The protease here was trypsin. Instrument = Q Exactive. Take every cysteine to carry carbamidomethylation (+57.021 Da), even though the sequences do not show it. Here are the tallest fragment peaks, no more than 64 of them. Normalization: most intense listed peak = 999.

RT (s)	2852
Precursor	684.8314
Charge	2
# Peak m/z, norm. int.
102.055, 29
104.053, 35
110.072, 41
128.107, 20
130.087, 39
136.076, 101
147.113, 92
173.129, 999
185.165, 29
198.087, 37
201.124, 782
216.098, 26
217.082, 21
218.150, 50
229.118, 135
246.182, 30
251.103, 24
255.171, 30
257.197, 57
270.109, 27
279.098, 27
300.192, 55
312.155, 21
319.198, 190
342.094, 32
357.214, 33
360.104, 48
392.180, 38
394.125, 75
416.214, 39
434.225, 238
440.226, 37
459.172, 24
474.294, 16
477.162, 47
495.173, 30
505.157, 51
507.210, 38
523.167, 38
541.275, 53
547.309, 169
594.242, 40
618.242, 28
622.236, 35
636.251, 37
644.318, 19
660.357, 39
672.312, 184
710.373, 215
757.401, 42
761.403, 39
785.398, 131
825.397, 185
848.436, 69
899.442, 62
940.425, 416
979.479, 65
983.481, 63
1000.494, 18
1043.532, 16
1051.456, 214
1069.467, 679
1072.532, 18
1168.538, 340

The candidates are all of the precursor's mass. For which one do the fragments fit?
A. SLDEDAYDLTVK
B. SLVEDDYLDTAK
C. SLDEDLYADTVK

B, which is SLVEDDYLDTAK.

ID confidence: 99%
Explained peaks:
y1: 147.11
y2: 218.15
y3: 319.20
y4: 434.23
y5: 547.31
y6: 710.37
y7: 825.40
y8: 940.43
y9: 1069.47
y10: 1168.54
b2: 201.12
b3: 300.19
y1-NH3: 130.09
y4-H2O: 416.21
y9-H2O: 1051.46
a2: 173.13
internal-DT: 217.08
internal-VE: 229.12
internal-DY-CO: 251.10
internal-DY: 279.10
internal-EDD-H2O: 342.09
internal-EDD: 360.10
internal-DYL: 392.18
internal-DDY: 394.13
internal-VEDD: 459.17
internal-DDYL: 507.21
internal-EDDY: 523.17
immonium E: 102.06
immonium Y: 136.08
Probable second peptide in the scan: ARPDTMINTAMSTGEVEVK, charge 3, m/z 684.00; its peaks: y2 246.18, b4 440.23, y4 474.29, b5 541.28, y6 660.36, b6 672.31, y7 761.40, b7 785.40, y8 848.44, b8 899.44, y9 979.48, b9 1000.49